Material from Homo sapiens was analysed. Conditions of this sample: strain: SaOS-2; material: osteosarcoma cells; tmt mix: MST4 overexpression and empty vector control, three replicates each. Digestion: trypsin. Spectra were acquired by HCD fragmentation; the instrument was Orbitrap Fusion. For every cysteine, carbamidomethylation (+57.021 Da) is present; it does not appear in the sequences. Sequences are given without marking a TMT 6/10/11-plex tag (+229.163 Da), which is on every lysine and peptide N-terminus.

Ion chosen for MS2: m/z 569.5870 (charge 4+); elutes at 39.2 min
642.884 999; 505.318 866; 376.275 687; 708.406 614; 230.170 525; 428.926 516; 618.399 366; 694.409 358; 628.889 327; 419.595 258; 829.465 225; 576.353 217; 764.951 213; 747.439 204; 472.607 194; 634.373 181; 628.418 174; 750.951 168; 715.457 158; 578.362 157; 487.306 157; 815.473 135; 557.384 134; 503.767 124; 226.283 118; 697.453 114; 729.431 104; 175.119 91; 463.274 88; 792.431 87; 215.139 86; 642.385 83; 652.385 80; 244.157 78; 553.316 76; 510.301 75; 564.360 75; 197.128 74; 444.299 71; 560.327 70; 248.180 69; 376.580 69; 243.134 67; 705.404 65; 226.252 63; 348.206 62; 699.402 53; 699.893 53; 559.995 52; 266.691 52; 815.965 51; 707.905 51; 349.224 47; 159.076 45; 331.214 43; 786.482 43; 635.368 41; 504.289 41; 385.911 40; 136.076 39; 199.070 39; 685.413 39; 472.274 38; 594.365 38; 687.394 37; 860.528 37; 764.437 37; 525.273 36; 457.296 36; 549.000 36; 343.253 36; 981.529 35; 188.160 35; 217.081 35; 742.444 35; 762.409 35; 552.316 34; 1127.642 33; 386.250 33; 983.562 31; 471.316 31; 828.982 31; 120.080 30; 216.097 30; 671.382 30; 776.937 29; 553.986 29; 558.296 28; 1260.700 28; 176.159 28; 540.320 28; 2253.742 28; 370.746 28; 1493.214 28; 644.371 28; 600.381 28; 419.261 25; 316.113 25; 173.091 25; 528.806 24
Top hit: KVRPSEEMLELEK
ID confidence: 99%
Calculated mass: 2274.3226 Da
Precursor error: -1.6 ppm
Bonds covered: 7 of 12
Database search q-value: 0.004
Source protein: PALM2-AKAP2 fusion protein (PALM2AKAP2, Q9Y2D5)
Position in protein: 439-451
Species: Homo sapiens
Measured neutral mass: 2274.319 Da
Ions assigned: 376.275 = y1, 505.318 = y2, 618.399 = y3, 747.439 = y4, 860.528 = y5, 578.362 = b6(2+), 385.911 = b6(3+), 642.884 = b7(2+), 428.926 = b7(3+), 708.406 = b8(2+), 472.607 = b8(3+), 764.951 = b9(2+), 510.301 = b9(3+), 829.465 = b10(2+), 553.316 = b10(3+), 487.306 = y2-H2O, 244.157 = y2-H2O(2+), 729.431 = y4-H2O, 634.373 = b7-NH3(2+), 699.402 = b8-H2O(2+), 699.893 = b8-NH3(2+), 199.070 = int. SE-H2O, 215.139 = int. LE-CO, 217.081 = int. SE, 243.134 = int. LE, 230.170 = tag ion